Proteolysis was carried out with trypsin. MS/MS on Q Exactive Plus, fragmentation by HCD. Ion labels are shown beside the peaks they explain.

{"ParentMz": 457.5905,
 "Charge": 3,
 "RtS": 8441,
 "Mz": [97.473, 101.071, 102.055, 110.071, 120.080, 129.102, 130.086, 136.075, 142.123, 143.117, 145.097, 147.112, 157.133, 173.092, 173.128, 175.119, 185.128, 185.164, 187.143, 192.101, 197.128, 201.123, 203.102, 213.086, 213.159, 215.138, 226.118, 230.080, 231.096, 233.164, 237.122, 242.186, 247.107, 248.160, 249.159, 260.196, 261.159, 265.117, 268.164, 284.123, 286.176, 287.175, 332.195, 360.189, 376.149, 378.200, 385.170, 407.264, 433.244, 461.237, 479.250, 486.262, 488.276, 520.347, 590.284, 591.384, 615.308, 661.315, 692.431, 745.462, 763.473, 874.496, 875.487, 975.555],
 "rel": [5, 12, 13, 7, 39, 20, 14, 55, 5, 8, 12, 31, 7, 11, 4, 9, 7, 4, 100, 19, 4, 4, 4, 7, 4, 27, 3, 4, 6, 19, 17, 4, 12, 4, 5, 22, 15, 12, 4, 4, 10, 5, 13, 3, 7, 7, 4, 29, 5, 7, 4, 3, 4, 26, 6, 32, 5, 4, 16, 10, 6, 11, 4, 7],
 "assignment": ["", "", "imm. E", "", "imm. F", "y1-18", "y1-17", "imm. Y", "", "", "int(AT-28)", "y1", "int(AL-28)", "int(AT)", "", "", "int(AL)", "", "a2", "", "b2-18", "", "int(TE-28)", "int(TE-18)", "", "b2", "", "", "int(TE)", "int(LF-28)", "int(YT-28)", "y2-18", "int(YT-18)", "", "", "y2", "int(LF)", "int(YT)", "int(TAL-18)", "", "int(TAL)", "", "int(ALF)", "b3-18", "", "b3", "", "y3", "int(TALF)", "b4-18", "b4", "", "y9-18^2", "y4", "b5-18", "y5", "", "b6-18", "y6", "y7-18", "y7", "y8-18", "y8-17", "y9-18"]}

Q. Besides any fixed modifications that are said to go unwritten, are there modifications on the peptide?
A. Negative.

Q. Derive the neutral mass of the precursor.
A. 1369.750 Da, which is the difference m/z − 1.00728 multiplied by 3.

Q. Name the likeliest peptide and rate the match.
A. TLYTEATALFIK
Match confidence: 99%